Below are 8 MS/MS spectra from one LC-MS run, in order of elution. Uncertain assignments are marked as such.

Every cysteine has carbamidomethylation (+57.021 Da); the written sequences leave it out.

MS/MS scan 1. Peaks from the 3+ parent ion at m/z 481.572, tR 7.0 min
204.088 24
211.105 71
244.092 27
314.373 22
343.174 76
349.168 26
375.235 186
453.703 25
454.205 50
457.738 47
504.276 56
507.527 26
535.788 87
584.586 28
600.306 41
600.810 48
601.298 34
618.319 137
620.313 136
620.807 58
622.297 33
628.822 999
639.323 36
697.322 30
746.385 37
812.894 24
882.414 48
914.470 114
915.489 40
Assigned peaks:
- y2, 375.235
- y3, 504.276
- y4, 618.319
- y5, 746.385
- y7, 914.470
- y7^2+, 457.738
- y8^2+, 535.788
- y9^2+, 600.306
- y10^2+, 628.822
- b3, 244.092
- b7, 697.322
- b7^2+, 349.168
- y4-NH3, 601.298
- y10-NH3^2+, 620.313
- internal-GER, 343.174
- y9^2+ M+1, 600.810
Proposed peptide: GEGERPAQNEK[Lactyl]R (0.90)

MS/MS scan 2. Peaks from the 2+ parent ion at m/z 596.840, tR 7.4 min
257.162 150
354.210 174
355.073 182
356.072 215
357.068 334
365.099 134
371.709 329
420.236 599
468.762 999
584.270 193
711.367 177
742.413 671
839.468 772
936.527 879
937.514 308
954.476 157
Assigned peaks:
- y7, 742.413
- y7^2+, 371.709
- y8, 839.468
- y8^2+, 420.236
- y9, 936.527
- y9^2+, 468.762
- b3, 257.162
Proposed peptide: AGKPPPPGK[Lactyl]SGK (0.30)

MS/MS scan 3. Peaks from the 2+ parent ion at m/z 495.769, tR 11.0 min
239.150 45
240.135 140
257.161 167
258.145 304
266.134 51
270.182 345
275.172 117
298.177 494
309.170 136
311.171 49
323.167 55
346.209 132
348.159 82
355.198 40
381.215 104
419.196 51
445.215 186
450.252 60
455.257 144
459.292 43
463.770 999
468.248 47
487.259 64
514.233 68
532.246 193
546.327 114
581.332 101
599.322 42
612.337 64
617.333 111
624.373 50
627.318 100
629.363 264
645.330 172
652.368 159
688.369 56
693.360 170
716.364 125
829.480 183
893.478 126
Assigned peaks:
- y2, 275.172
- y3, 346.209
- y4, 459.292
- y5, 546.327
- y6, 693.360
- y7, 893.478
- b2, 298.177
- b3, 445.215
- b4, 532.246
- b5, 645.330
- b5^2+, 323.167
- b6, 716.364
- y2-H2O, 257.161
- y2-NH3, 258.145
- y6-CH4SO, 629.363
- y7-CH4SO, 829.480
- b3-CH4SO, 381.215
- b4-CH4SO, 468.248
- b4-H2O, 514.233
- b5-CH4SO, 581.332
- b5-H2O, 627.318
- b6-CH4SO, 652.368
- a2, 270.182
- a5, 617.333
- a6, 688.369
- prec-CH4SO^2+, 463.770
- prec-NH3^2+, 487.259
- internal-K[Lactyl]M[Oxidation], 348.159
- internal-M[Oxidation]SLA, 419.196
Proposed peptide: PK[Lactyl]M[Oxidation]SLAQK (0.90)

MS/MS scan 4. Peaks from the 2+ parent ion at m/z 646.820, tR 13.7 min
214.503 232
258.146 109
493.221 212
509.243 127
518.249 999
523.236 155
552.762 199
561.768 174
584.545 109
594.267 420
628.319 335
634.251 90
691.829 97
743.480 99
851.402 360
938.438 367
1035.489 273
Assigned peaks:
- y4, 493.221
- y5, 594.267
- y7, 851.402
- y8, 938.438
- y9, 1035.489
- y9^2+, 518.249
- y10^2+, 561.768
- b3, 258.146
- y9-H2O^2+, 509.243
- y10-H2O^2+, 552.762
Proposed peptide: LGSPSGK[Lactyl]TGTCR (0.75)

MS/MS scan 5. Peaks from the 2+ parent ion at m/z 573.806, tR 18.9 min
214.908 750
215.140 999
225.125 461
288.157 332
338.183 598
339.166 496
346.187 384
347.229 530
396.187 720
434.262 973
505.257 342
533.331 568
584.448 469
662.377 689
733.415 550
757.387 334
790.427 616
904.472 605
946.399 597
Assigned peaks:
- y2, 347.229
- y3, 434.262
- y4, 533.331
- y5, 662.377
- y6, 733.415
- y7, 790.427
- y8, 904.472
- b2-H2O, 225.125
- b3-H2O, 339.166
- b4-H2O, 396.187
- a2, 215.140
- internal-SK[Lactyl], 288.157
Proposed peptide: ELNGAEVSK[Lactyl]K (0.80) or ELNGAEVSKK[Lactyl] (0.10)
Localization is not certain.

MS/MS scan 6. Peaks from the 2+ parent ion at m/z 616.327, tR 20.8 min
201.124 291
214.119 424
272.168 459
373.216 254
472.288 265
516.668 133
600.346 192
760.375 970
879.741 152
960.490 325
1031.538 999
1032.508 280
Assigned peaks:
- y2, 272.168
- y3, 373.216
- y4, 472.288
- y5, 600.346
- y8, 1031.538
- b2, 201.124
- b6, 760.375
- b8, 960.490
Proposed peptide: TVAK[Lactyl]CQVTPR (0.90)

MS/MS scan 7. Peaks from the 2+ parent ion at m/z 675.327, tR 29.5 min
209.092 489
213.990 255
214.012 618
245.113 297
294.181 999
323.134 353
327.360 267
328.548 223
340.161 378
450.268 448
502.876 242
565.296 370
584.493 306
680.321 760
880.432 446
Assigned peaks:
- y2, 294.181
- y4, 450.268
- y5, 565.296
- y6, 680.321
- y7, 880.432
- b2-H2O, 209.092
- b3-H2O, 323.134
- internal-PNQ, 340.161
Proposed peptide: EPNQK[Lactyl]DDGVFK via the M+1 peak (0.90)

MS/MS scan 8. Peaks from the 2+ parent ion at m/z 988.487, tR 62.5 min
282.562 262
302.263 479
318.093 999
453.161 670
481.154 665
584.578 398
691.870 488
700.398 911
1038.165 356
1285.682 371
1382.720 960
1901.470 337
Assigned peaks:
- y5, 700.398
- y10, 1285.682
- y11, 1382.720
- y11^2+, 691.870
- b3, 318.093
- b4, 481.154
- a4, 453.161
Proposed peptide: SDDYLPSIEQQPQQK[Lactyl]K (0.35)

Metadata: The biological source of the sample is Homo sapiens. Recorded for this sample: strain: HepG2; material: cells; health: hepatoblastoma; genotype: wild type; extract: lysine lactylation peptide enrichment (pan anti-Kla). The protease here was trypsin. Acquisition: HCD on Q Exactive HF.